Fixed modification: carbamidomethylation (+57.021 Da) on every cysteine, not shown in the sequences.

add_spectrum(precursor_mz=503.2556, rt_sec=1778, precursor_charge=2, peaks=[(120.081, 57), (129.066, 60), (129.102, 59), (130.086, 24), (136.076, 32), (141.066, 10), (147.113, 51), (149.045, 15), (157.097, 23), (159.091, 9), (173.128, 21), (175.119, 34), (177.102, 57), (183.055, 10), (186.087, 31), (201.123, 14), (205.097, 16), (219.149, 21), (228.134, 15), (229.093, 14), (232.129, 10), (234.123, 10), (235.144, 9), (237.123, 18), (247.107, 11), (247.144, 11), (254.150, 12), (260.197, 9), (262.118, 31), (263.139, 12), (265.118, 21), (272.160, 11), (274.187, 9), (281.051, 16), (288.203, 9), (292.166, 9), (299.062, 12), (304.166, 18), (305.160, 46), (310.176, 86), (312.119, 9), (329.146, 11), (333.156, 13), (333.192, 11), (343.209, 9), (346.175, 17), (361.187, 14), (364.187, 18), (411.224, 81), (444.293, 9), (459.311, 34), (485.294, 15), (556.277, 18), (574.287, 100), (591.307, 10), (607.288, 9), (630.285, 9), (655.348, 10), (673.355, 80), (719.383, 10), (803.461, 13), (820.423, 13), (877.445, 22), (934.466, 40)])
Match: AGGFVYTYK (99%)
Modified residues: none
Chemical formula: C49H68N10O13
Share of listed intensity explained: 73%
Backbone bonds with an ion: 8 of 8
Protein's organism: Homo sapiens
Residues whose order the peaks leave open: none
Assignments:
120.081,imm(F)
129.066,b2
129.102,y1-H2O
130.086,y1-NH3
136.076,imm(Y)
147.113,y1
177.102,int(GF-CO)
186.087,b3
205.097,int(GF)
219.149,int(FV-CO)
235.144,int(VY-CO)
237.123,int(YT-CO)
247.107,int(YT-H2O)
247.144,int(FV)
262.118,int(GGF)
263.139,int(VY)
265.118,int(YT)
292.166,y2-H2O
304.166,int(GFV)
305.160,a4
310.176,y2
333.156,b4
346.175,int(VYT-H2O)
361.187,int(GGFV)
364.187,int(VYT)
411.224,y3
556.277,y4-H2O
574.287,y4
655.348,y5-H2O
673.355,y5
820.423,y6
877.445,y7
934.466,y8

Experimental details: The biological material was derived from Homo sapiens. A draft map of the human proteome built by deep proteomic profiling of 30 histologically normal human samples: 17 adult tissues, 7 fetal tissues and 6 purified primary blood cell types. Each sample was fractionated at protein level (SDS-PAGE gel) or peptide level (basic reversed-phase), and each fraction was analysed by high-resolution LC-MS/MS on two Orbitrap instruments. Recorded for this sample: clinical group: histologically normal; time: adult; material: monocytes; extract: basic reversed-phase peptide fractionation; method: basic reversed-phase fractionation, LTQ Orbitrap Elite; fraction: 09. Fragmentation used: HCD.